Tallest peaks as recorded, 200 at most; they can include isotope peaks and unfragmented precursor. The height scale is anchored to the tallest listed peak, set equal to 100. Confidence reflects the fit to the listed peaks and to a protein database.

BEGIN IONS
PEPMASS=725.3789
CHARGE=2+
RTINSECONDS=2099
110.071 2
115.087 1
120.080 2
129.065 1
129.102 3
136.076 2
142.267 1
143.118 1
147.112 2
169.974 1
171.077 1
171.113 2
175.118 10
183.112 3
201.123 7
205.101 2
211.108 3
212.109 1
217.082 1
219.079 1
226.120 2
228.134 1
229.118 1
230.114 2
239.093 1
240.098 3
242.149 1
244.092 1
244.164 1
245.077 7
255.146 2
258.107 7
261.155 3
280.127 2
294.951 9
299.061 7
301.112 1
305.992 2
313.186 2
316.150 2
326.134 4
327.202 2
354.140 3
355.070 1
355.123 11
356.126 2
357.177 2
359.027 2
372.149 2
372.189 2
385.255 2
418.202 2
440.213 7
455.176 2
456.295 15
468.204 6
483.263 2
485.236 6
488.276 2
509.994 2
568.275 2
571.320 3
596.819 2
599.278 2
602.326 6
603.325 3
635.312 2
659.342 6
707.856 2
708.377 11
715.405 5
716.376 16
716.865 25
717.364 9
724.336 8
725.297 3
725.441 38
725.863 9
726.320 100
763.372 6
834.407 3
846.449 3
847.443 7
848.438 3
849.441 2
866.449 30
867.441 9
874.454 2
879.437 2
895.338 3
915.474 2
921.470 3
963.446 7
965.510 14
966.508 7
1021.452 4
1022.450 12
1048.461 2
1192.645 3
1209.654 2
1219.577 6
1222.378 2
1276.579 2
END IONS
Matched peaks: 175.118 y(1), 385.255 y(3), 456.295 y(4), 571.320 y(5), 708.377 y(6), 866.449 y(8), 965.510 y(9), 483.263 y(9)^2, 1192.645 y(11), 596.819 y(11)^2, 258.107 b(2), 372.149 b(3), 485.236 b(4), 879.437 b(8), 440.213 b(8)^2, 240.098 b(2)-H2O, 354.140 b(3)-H2O, 355.123 b(3)-NH3, 468.204 b(4)-NH3, 1048.461 b(10)-NH3, 230.114 a(2), 716.376 prec-H2O^2, 716.865 prec-NH3^2, 228.134 int. NL, 244.092 int. EN, 327.202 int. NLV, 357.177 int. ENL, 110.071 immonium H, 356.126 b(3)-NH3 isotope, 717.364 prec-NH3^2 isotope, 966.508 y(9) isotope
Candidate: QENLVGTHDAPIR, probability 0.99
Molecular formula: C61H100N20O21 | Theoretical neutral mass: 1448.7372 Da | Precursor error: +4.2 ppm | Explained intensity: 37% | Stretches of unproven order: Q1-E2, G6-T7, P11-I12

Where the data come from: Species sampled: Homo sapiens. Peptide fragmentation: HCD.